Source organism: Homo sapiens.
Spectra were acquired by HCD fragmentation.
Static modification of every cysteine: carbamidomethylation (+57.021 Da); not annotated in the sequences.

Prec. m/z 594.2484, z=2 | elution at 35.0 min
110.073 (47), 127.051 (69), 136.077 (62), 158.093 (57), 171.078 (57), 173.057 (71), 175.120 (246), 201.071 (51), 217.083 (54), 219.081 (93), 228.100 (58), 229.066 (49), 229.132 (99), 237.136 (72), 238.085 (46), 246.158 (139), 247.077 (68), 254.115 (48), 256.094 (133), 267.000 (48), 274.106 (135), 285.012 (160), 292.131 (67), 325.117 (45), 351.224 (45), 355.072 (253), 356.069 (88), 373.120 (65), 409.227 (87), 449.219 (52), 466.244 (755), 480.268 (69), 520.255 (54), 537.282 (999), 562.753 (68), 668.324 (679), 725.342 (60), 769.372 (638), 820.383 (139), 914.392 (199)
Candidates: {"[+42.0106]-DTCTMAGYAR": "99%"}
PTMs: acetylation on the N-terminus
Theoretical neutral mass: 1186.4747 Da
Backbone bonds with an ion: 7 of 9
Organism: Homo sapiens
Fragment assignments: 136.077 [Imm-Y] | 158.093 [y1-NH3] | 175.120 [y1] | 229.132 [y2-NH3] | 246.158 [y2] | 292.131 [AGY internal] | 409.227 [y3] | 449.219 [y4-NH3] | 466.244 [y4] | 520.255 [y5-NH3] | 537.282 [y5] | 668.324 [y6] | 769.372 [y7]